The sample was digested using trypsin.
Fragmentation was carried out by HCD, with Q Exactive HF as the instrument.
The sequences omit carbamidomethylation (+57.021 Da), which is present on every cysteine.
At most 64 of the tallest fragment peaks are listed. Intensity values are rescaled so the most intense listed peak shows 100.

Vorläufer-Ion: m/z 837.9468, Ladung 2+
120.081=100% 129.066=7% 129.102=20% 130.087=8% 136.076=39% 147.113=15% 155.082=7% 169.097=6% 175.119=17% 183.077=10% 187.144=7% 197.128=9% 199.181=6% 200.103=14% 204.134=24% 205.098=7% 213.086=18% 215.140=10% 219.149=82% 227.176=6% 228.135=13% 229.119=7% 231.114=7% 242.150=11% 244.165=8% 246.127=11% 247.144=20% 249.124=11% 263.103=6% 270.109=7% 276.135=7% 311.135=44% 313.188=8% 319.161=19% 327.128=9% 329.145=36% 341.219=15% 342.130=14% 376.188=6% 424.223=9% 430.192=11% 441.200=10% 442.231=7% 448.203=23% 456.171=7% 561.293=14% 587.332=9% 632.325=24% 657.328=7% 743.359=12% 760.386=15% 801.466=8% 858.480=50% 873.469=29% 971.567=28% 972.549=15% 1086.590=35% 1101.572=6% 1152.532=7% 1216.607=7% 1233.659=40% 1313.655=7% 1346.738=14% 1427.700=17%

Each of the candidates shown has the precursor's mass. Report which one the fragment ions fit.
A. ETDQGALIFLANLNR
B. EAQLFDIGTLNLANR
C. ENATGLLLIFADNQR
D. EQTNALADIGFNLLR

B - EAQLFDIGTLNLANR. Ion types: b and y; matched: 2 for A, 10 for B, 1 for C and 2 for D.

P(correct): 0.99
Interpreted peaks: 175.119 y1 | 587.332 y5 | 801.466 y7 | 858.480 y8 | 971.567 y9 | 1086.590 y10 | 1233.659 y11 | 1346.738 y12 | 329.145 b3 | 442.231 b4 | 183.077 b2-18 | 311.135 b3-18 | 424.223 b4-18 | 313.188 int. AQL | 341.219 int. LNL | 376.188 int. LFD | 120.081 imm. F
Apparently also in the isolation window: FVGGPDEVLQAIEDGK, 2+, precursor 837.43. Ions: 147.113 y1 | 204.134 y2 | 247.144 b2 | 319.161 y3 | 448.203 y4 | 632.325 y6 | 760.386 y7 | 873.469 y8 | 1101.572 y10 | 1216.607 y11 | 1313.655 y12 | 1427.700 y14